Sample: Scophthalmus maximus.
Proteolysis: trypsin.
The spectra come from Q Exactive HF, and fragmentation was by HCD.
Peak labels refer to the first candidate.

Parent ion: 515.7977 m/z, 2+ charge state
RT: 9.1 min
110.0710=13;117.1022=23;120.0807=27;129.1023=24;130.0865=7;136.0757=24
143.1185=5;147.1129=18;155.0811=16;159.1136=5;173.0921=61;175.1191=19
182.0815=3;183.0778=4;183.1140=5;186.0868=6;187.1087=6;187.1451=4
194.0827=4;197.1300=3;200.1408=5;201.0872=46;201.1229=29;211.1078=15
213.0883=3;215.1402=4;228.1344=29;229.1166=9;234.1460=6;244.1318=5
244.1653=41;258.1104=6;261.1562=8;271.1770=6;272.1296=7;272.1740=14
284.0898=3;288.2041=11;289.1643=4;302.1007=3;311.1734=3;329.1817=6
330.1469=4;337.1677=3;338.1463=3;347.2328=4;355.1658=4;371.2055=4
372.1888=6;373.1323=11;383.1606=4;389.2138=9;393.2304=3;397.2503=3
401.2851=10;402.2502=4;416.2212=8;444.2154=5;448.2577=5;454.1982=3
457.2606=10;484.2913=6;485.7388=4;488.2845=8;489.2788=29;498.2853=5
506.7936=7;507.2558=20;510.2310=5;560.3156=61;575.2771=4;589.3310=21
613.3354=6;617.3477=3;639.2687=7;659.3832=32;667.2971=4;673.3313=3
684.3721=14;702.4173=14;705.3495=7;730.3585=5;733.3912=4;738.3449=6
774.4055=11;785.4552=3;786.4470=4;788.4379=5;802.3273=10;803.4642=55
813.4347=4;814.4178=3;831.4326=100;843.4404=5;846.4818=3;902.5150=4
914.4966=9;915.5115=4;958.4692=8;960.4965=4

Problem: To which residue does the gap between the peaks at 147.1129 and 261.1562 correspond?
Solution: The gap is 114.0433, which matches asparagine (N), residue mass 114.0429.

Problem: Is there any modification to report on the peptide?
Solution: No modification to report.

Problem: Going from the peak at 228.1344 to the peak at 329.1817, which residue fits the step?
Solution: Here the gap is 101.0473, a match for threonine (T) with its residue mass of 101.0477.

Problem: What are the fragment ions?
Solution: 803.4642 (y7), 228.1344 (b2), 129.1023 (y1-H2O), 589.3310 (y5), 147.1129 (y1), 211.1078 (b2-NH3), 702.4173 (y6), 457.2606 (y8-H2O++), 914.4966 (y8-NH3), 389.2138 (y3), 488.2845 (y4), 261.1562 (y2), 130.0865 (y1-NH3), 506.7936 (prec-H2O++), 372.1888 (y3-NH3), 329.1817 (b3), 200.1408 (a2), 244.1318 (y2-NH3), 371.2055 (y3-H2O), 393.2304 (y7-H2O++), 311.1734 (b3-H2O), 785.4552 (y7-H2O)

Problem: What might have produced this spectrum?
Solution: VQTLTVQNK, 99%

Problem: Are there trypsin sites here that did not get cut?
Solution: There are none.

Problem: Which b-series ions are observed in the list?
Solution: b2 and b3.

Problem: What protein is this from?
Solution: Putative ecotropic viral integration site 5 protein-like (SMAX5B_007863, A0A2U9C7A5), residues 593 to 601 (other genes whose proteins hold it: 1).